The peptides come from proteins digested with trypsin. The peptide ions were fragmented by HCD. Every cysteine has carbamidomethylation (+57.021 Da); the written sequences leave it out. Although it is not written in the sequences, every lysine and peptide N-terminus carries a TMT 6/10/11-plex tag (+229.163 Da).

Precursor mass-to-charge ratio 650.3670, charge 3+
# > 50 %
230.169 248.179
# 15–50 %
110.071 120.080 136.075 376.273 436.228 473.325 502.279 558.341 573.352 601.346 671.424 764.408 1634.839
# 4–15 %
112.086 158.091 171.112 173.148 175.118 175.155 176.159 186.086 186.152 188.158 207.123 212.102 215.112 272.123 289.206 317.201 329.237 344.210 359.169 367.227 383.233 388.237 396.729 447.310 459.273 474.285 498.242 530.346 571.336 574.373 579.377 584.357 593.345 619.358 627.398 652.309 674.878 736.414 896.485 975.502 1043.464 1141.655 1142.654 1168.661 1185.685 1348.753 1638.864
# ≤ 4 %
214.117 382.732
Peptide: SANVYPNFRPTPK
Confidence in the match: 99%
PTMs: only the fixed ones | Chemical formula: C84[13C]8H143N21[15N]2O23 | Explained intensity: 54% | Backbone bonds with an ion: 10 of 12 | Order not fixed by the main ion series: P6-N7, F8-R9
Annotated peaks: 230.169 -> whole tag | 473.325 -> y2 | 601.346 -> b4 | 502.279 -> b3 | 764.408 -> b5 | 136.075 -> imm(Y) | 120.080 -> imm(F) | 376.273 -> y1 | 671.424 -> y4 | 573.352 -> a4 | 1185.685 -> y8 | 388.237 -> b2 | 593.345 -> y8 2+ | 574.373 -> y3 | 736.414 -> a5 | 317.201 -> b1 | 289.206 -> a1 | 112.086 -> imm(R-NH3) | 674.878 -> y9 2+ | 359.169 -> internal-PNF | 474.285 -> a3 | 1348.753 -> y9 | 1168.661 -> y8-NH3 | 975.502 -> b7